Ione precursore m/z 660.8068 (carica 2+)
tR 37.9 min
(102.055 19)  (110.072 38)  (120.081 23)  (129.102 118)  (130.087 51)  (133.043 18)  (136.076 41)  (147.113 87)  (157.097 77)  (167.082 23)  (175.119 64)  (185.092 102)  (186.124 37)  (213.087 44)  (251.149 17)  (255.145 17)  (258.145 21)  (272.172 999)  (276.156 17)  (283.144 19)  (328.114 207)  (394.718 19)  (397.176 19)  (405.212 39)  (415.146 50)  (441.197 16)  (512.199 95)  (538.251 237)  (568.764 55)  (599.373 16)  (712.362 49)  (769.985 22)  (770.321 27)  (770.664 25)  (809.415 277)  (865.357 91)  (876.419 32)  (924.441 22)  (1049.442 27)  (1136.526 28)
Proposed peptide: PSPDDPPEVDPR (99%)
Mods: none
Elemental formula: C56H85N15O22
Bonds covered: 6 of 11
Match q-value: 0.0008
Protein: ATP-dependent Clp protease proteolytic subunit (clpP, D8LGQ4)
Location: 65-76
Protein's organism: Ectocarpus siliculosus
Observed mass: 1319.599 Da
Cleavage: one end was not made by the enzyme
Order not fixed by the main ion series: P1-S2, P3-D4, P7-D10
Marked peaks:
  102.055 imm E
  157.097 a2
  167.082 b2-18
  175.119 y1
  185.092 b2
  213.087 int PD
  255.145 y2-17
  272.172 y2
  328.114 int PDD
  397.176 b4
  405.212 y7^2
  415.146 int SPDD
  441.197 int PEVD
  512.199 b5
  538.251 int PPEVD
  568.764 y10^2
  712.362 y6
  809.415 y7
  924.441 y8
  1049.442 b10
  1136.526 y10

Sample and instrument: Organism(s): Ectocarpus siliculosus. The study surveys histone post-translational modifications in the brown alga Ectocarpus by mass spectrometry of gel-purified histones. It combines this census with ChIP-seq and RNA-seq of sporophyte and gametophyte generations to relate histone marks to generation-biased gene expression. The deposited runs are identification runs. Sample conditions: strain: Ec32; material: histones from isolated nuclei; extract: acid-extracted histones, SDS-PAGE gel band, protease digest. The enzyme used for digestion was trypsin. Spectra were recorded on Q Exactive HF-X using HCD fragmentation.